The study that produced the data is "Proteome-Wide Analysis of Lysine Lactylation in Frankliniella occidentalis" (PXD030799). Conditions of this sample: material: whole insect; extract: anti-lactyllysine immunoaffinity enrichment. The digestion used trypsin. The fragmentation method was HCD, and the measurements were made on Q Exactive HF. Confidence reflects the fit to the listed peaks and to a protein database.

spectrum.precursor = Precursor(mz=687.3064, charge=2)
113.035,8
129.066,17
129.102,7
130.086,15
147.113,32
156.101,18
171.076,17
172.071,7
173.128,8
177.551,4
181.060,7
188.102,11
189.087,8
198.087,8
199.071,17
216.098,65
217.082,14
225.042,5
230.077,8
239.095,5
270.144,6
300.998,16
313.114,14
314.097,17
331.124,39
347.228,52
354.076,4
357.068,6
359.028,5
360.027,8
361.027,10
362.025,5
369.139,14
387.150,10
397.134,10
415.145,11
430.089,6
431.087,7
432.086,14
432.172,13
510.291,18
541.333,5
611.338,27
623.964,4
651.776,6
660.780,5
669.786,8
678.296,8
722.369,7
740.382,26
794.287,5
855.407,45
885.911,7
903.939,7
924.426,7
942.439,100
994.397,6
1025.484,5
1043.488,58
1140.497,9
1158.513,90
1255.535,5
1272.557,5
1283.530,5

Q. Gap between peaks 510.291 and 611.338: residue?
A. The interval measures 101.047 and matches threonine (T), residue mass 101.048.

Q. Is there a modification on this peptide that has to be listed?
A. Affirmative: lactylation on K10.

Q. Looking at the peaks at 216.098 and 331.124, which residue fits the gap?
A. Gap of 115.026 observed, consistent with residue mass 115.027 for aspartate (D).

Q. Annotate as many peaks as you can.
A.
y1 +K	147.113
y2 +K[+72.0211]	347.228
y3 +Y	510.291
y4 +T	611.338
y5 +E	740.382
y6 +D	855.407
y7 +S	942.439
y8 +T	1043.488
y9 +D	1158.513
y10 +N	1272.557
b2 +TN	216.098
b3 +D	331.124
b4 +T	432.172
y1-H2O	129.102
y1-NH3	130.086
y5-H2O	722.369
y7-H2O	924.426
y8-H2O	1025.484
y9-H2O	1140.497
y10-NH3	1255.535
b2-H2O	198.087
b2-NH3	199.071
b3-H2O	313.114
b3-NH3	314.097
b4-NH3	415.145
a2	188.102
prec-H2O^2	678.296
internal-TS-H2O	171.076
internal-TS	189.087
internal-DT	217.082
internal-ND	230.077

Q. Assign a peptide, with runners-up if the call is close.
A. TNDTSDETYK[+72.0211]K (strong)

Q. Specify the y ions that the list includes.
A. y1, y2, y3, y4, y5, y6, y7, y8, y9 and y10.